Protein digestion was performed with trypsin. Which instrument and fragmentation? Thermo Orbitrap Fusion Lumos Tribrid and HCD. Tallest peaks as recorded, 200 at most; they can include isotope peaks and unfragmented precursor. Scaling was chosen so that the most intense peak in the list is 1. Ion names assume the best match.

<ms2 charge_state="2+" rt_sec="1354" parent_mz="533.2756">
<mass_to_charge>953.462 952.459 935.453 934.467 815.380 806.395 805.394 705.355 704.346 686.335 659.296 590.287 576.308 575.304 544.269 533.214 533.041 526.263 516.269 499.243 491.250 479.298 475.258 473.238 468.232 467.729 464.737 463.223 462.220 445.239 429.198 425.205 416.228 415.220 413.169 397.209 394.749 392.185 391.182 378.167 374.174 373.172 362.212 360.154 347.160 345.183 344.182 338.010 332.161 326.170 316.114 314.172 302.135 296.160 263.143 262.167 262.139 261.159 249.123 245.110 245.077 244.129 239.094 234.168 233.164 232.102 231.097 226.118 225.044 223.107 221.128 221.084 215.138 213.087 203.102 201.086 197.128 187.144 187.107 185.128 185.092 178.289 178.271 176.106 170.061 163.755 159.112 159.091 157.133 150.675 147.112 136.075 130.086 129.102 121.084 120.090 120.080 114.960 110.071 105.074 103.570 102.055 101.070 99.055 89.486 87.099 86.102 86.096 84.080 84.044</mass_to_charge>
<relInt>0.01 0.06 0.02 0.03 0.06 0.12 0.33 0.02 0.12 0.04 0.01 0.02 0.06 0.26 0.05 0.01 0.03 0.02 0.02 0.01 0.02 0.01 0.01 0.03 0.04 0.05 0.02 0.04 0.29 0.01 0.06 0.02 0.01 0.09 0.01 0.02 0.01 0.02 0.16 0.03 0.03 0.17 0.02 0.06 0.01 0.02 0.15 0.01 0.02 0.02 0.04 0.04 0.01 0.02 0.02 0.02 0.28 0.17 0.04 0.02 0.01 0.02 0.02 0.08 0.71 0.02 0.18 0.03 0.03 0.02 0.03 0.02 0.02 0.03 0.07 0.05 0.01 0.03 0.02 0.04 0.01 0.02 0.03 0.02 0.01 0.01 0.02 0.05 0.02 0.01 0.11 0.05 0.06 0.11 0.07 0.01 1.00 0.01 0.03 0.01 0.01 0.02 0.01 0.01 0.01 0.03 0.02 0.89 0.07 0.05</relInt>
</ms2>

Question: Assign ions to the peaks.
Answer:
- 147.112: y1 +K
- 262.139: y2 +D
- 391.182: y3 +E
- 462.220: y4 +A
- 575.304: y5 +L
- 704.346: y6 +E
- 805.394: y7 +T
- 952.459: y8 +F
- 261.159: b2 +LF
- 491.250: b4 +TE
- 129.102: y1-H2O
- 130.086: y1-NH3
- 244.129: y2-H2O
- 245.110: y2-NH3
- 373.172: y3-H2O
- 686.335: y6-H2O
- 467.729: y8-H2O^2
- 473.238: b4-H2O
- 233.164: a2
- 157.133: internal-LA-CO
- 185.128: internal-LA
- 201.086: internal-AE
- 203.102: internal-TE-CO
- 213.087: internal-TE-H2O
- 221.128: internal-FT-CO
- 231.097: internal-TE
- 245.077: internal-ED
- 249.123: internal-FT
- 296.160: internal-ELA-H2O
- 314.172: internal-ELA
- 316.114: internal-AED
- 326.170: internal-TEL-H2O
- 344.182: internal-TEL
- 360.154: internal-FTE-H2O
- 378.167: internal-FTE
- 415.220: internal-TELA
- 429.198: internal-LAED
- 84.044: imm. E-H2O
- 84.080: imm. K-NH3
- 86.096: imm. L/I
- 102.055: imm. E
- 120.080: imm. F
- 87.099: imm. L/I iso1
- 121.084: imm. F iso1
- 232.102: internal-TE iso1
- 234.168: a2 iso1
- 263.143: y2 iso1
- 345.183: internal-TEL iso1
- 374.174: y3-H2O iso1
- 392.185: y3 iso1
- 463.223: y4 iso1
- 468.232: y8-H2O^2 iso1
- 576.308: y5 iso1
- 705.355: y6 iso1
- 806.395: y7 iso1
- 953.462: y8 iso1

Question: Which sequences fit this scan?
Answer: LFTELAEDK (high, 99%)

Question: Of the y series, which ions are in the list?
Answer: y1, y2, y3, y4, y5, y6, y7 and y8.